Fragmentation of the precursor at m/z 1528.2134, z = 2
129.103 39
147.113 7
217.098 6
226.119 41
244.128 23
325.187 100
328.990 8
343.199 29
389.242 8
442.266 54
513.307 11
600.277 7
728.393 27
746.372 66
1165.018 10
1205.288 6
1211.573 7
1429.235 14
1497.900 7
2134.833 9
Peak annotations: a1 = 129.103 | y1 = 147.113 | b2-H2O = 226.119 | b2 = 244.128 | b3-H2O = 325.187 | b3 = 343.199 | y3 = 389.242 | b4 = 442.266 | b5 = 513.307 | b7 = 728.393 | y6 = 746.372
Shortlist:
1) (cam)-VSVVANTPSGPVEAFDFDEYQPEMLEK: 40%
Measured neutral mass: 3054.412 Da

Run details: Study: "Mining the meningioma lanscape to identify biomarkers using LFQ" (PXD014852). The sample was prepared from Homo sapiens. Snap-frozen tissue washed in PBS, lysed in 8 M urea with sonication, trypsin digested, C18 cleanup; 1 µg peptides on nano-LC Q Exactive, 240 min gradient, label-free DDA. Sample conditions: material: brain tumor tissue; clinical group: meningioma. Proteins were subjected to digestion with trypsin. The mass spectrometer used was Q Exactive, with HCD as the fragmentation method.